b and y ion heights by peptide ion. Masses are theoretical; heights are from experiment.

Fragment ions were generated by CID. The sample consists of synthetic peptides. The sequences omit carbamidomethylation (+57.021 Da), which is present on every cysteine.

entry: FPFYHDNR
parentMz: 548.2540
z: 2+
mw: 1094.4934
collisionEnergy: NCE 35
948.432 4 "y7"
921.389 2 "b7"
851.379 44 "y6"
807.346 94 "b6"
704.311 39 "y5"
692.319 7 "b5"
555.260 3 "b4"
541.248 29 "y4"
474.720 100 "y7²⁺"
426.193 41 "y6²⁺"
404.189 10 "y3"
392.197 9 "b3"
352.659 3 "y5²⁺"
289.162 85 "y2"
271.128 7 "y4²⁺"
245.128 12 "b2"
175.119 2 "y1"

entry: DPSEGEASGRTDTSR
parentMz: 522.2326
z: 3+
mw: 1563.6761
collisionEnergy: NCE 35
773.295 2 "b8"
725.332 1 "y14²⁺"
686.263 2 "b7"
676.805 100 "y13²⁺"
652.273 3 "b13²⁺"
633.289 50 "y12²⁺"
615.226 4 "b6"
601.750 4 "b12²⁺"
579.273 1 "y5"
568.768 97 "y11²⁺"
544.236 2 "b11²⁺"
540.257 13 "y10²⁺"
493.712 4 "b10²⁺"
486.183 4 "b5"
478.226 5 "y4"
475.736 27 "y9²⁺"
440.218 14 "y8²⁺"
429.162 15 "b4"
396.702 7 "y7²⁺"
363.199 5 "y3"
300.119 8 "b3"
262.151 3 "y2"
213.087 14 "b2"

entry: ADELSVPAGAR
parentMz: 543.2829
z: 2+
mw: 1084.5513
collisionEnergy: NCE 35
911.447 1 "b10"
783.388 1 "b8"
770.452 7 "y8"
657.368 37 "y7"
615.298 40 "b6"
570.336 20 "y6"
516.230 12 "b5"
471.267 100 "y5"
450.251 5 "y9²⁺"
429.198 17 "b4"
374.215 2 "y4"
316.114 6 "b3"
303.178 2 "y3"
187.071 3 "b2"

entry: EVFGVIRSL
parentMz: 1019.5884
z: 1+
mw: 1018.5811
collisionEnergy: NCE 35
890.546 100 "y8"
888.494 35 "b8"
801.462 59 "b7"
791.477 7 "y7"
645.361 6 "b6"
644.409 10 "y6"
587.388 2 "y5"
532.277 14 "b5"
488.319 5 "y4"
433.208 8 "b4"
375.235 5 "y3"

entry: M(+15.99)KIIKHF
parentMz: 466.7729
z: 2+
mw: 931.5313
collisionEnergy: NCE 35
785.503 8 "y6"
657.408 31 "y5"
630.401 46 "b5"
544.324 23 "y4"
502.306 38 "b4"
431.240 15 "y3"
393.255 100 "y6²⁺"
389.222 46 "b3"
384.233 38 "b6²⁺"
303.145 85 "y2"
276.138 15 "b2"
166.086 8 "y1"

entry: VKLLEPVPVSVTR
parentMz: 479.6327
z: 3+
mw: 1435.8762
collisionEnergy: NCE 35
779.503 34 "b7"
680.434 3 "b6"
658.388 27 "y6"
605.364 3 "y11²⁺"
583.381 2 "b5"
561.336 3 "y5"
531.832 2 "b10²⁺"
492.280 2 "y9²⁺"
488.315 2 "b9²⁺"
462.267 12 "y4"
454.339 2 "b4"
438.781 4 "b8²⁺"
427.758 4 "y8²⁺"
390.255 34 "b7²⁺"
375.235 1 "y3"
341.255 2 "b3"
340.721 4 "b6²⁺"
329.698 100 "y6²⁺"

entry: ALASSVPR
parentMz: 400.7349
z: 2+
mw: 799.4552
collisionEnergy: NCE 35
616.341 100 "y6"
545.304 35 "y5"
529.298 7 "b6"
458.272 16 "y4"
430.230 5 "b5"
371.240 10 "y3"
365.216 3 "y7²⁺"
343.198 9 "b4"
308.674 6 "y6²⁺"
273.156 1 "y5²⁺"
272.172 13 "y2"
256.166 17 "b3"
185.128 40 "b2"

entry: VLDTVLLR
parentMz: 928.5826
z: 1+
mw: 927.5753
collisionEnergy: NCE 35
754.471 1 "b7"
716.430 6 "y6"
641.387 4 "b6"
601.403 100 "y5"
528.303 5 "b5"
500.355 3 "y4"
429.234 4 "b4"
401.287 2 "y3"
328.187 2 "b3"
288.203 1 "y2"